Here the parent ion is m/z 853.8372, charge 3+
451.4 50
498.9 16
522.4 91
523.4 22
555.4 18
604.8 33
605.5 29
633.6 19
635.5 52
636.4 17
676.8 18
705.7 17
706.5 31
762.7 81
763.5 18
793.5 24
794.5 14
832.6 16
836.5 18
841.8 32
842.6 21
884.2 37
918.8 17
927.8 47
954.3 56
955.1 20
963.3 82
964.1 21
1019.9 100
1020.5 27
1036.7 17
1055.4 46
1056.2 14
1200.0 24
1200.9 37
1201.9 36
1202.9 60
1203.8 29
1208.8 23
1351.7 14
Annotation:
451.4	y1
522.4	y2
635.5	y3
706.5	y4
793.5	y5
1036.7	y7
1351.7	y11
836.5	b2
498.9	b3 2+
555.4	b4 2+
1208.8	b5
633.6	b6 2+
705.7	b8 2+
762.7	b9 2+
884.2	b11 2+
927.8	b12 2+
963.3	b13 2+
1019.9	b14 2+
1055.4	b15 2+
832.6	y6-H2O
604.8	y9 2+ or b5 2+
676.8	b7 2+ or y11 2+
523.4	y2 isotope
636.4	y3 isotope
794.5	y5 isotope
Ranked matches:
1. (tmtpro)-K(tmtpro)VC(cam)IVGSGNWGSAIAK(tmtpro) (0.99)
Modified residues: a TMTpro tag on the N-terminus, a TMTpro tag on K1, carbamidomethylation on C3 and a TMTpro tag on K16 | Calculated monoisotopic mass: 2558.4824 Da | Precursor mass error: +2.9 ppm | Share of listed intensity explained: 67% | Protein's organism: Rattus norvegicus | Order not shown by the fragments: K1-V2, S7-G8, W10-G11

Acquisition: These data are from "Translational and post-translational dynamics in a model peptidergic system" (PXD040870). Organism: Rattus norvegicus. Experimental condition: strain: Sprague Dawley; material: supraoptic nucleus (neuronal cell bodies); group: treatments mixed within TMT plex: control and 48 h water deprivation; fraction: 13. The digestion used trypsin. Mass spectrometer: Orbitrap Fusion Lumos. Fragmentation method: CID. Fragment m/z values are accurate only to about 0.5.